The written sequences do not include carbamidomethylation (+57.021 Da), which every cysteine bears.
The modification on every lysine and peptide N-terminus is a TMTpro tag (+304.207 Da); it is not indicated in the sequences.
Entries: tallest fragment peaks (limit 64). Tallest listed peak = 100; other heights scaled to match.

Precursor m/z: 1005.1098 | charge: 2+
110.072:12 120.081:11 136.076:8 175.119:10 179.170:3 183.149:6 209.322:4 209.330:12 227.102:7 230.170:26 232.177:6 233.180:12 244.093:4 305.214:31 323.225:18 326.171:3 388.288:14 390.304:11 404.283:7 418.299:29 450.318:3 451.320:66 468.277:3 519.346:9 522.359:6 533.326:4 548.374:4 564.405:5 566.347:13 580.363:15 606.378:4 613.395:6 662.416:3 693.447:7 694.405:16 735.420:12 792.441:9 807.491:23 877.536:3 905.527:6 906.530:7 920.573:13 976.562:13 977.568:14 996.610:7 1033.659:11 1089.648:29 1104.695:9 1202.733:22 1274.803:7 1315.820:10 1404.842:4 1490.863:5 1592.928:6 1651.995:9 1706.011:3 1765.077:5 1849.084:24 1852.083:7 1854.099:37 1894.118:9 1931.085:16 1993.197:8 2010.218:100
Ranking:
1) LTSEGLALILQDK	secure
Calculated mass: 2008.2065 Da | From protein: Poly [ADP-ribose] polymerase 12 (PARP12, A0A9F5J189) | Order not shown by the fragments: none
Identified fragments: 451.320 y(1), 305.214 whole tag, 418.299 b(1), 1089.648 b(8), 807.491 y(4), 1202.733 b(9), 694.405 y(3), 977.568 b(7) M+1, 920.573 y(5), 566.347 y(2), 976.562 b(7), 735.420 b(4), 1033.659 y(6), 390.304 a(1), 1315.820 b(10), 792.441 b(5), 1104.695 y(7), 519.346 b(2), 906.530 b(6) M+1, 1274.803 y(9), 905.527 b(6), 1490.863 y(11), 606.378 b(3), 877.536 a(6)

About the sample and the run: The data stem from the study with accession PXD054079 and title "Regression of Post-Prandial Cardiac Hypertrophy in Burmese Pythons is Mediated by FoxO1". Source organism: Python bivittatus. Recorded for this sample: material: heart ventricle tissue; mixed: pooled feeding timepoints (TMT multiplex). The digest was prepared with trypsin. Acquisition was done on Q Exactive HF-X. Processing: isotope clusters collapsed and converted to charge 1; other peaks left as measured.